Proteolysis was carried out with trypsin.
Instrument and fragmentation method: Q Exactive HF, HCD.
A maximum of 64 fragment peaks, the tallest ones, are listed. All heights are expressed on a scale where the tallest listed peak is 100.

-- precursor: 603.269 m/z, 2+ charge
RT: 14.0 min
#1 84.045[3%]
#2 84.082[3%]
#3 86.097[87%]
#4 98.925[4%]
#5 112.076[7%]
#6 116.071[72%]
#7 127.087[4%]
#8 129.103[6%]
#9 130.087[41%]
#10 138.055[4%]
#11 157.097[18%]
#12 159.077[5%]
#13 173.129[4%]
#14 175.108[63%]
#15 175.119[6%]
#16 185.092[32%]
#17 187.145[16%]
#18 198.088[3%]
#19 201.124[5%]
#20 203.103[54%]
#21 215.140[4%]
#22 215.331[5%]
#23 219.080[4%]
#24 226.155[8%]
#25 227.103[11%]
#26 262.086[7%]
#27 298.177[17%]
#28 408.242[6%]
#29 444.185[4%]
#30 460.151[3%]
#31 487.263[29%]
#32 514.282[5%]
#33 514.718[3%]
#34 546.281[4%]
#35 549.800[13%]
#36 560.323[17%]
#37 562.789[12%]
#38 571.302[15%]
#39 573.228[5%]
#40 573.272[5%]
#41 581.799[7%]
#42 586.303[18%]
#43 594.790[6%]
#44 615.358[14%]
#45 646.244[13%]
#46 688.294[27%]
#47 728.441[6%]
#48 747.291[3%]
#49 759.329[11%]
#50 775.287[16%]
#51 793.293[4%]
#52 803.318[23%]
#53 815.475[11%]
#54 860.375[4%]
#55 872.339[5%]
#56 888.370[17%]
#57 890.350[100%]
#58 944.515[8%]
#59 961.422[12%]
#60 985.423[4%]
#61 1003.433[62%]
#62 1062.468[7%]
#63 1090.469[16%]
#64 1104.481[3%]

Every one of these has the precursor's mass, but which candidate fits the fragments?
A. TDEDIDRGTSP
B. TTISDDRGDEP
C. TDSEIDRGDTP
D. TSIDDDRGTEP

B, i.e. TTISDDRGDEP. Matches among the b and y ions: 5 for A, 9 for B, 3 for C and 5 for D.

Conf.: almost certain
Matched peaks:
84.045: imm(E-H2O)
86.097: imm(L/I)
116.071: y1
173.129: internal IS-CO
175.108: a2
185.092: b2-H2O
187.145: internal TI-CO
201.124: internal IS
203.103: b2
215.140: internal TI
227.103: y2-H2O
298.177: b3-H2O
444.185: internal DDRG
688.294: y6
803.318: y7
872.339: y8-H2O
890.350: y8
961.422: b9
985.423: y9-H2O
1003.433: y9
1062.468: a10
1090.469: b10
1104.481: y10